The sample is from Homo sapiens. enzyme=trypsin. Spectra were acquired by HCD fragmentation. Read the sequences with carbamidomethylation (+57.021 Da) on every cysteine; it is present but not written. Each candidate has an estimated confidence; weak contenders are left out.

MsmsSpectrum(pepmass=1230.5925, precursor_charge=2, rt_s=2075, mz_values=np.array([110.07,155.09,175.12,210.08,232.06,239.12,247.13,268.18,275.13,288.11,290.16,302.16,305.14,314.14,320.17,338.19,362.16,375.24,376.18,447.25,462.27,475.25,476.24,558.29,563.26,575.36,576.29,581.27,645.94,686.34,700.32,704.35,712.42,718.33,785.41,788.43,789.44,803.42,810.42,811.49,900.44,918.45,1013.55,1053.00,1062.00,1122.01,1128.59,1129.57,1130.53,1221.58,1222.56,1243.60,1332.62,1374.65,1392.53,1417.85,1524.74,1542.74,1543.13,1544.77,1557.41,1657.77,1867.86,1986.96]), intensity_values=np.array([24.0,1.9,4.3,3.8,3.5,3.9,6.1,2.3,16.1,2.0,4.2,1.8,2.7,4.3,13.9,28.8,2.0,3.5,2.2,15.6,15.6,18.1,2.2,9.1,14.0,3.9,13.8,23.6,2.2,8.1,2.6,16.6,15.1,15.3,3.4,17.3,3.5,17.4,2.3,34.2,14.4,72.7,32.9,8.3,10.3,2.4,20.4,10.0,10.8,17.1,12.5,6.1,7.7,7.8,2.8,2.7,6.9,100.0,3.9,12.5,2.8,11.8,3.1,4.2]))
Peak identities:
m/z 110.07: imm(H)
m/z 175.12: y1
m/z 239.12: int(HT)
m/z 247.13: int(HH-CO)
m/z 275.13: int(HH)
m/z 320.17: b3-H2O
m/z 338.19: b3
m/z 375.24: y3
m/z 376.18: int(HHT)
m/z 447.25: a4
m/z 462.27: y4
m/z 475.25: b4
m/z 558.29: b5-H2O
m/z 575.36: y5
m/z 576.29: b5
m/z 686.34: b6-H2O
m/z 704.35: b6
m/z 712.42: y6
m/z 785.41: b7-H2O
m/z 803.42: b7
m/z 811.49: y7
m/z 900.44: b8-H2O
m/z 918.45: b8
m/z 1013.55: y9
m/z 1053.00: y19-H2O^2
m/z 1062.00: y19^2
m/z 1122.01: y20-NH3^2
m/z 1128.59: y10
m/z 1130.53: y20^2
m/z 1221.58: precursor-H2O^2
m/z 1243.60: y11
m/z 1332.62: b12
m/z 1374.65: y12
m/z 1524.74: y14-H2O
m/z 1542.74: y14
m/z 1657.77: y15
m/z 1867.86: y17-NH3
Proposed sequence: SLHHTQVDPAMDDSDVHISSLR (prob. 99%)
Elemental formula: C102H162N32O37S; Mass error: +8.3 ppm; Intensity explained: 79%; Cleavages seen: 17 of 21; Neutral mass: 2459.170 Da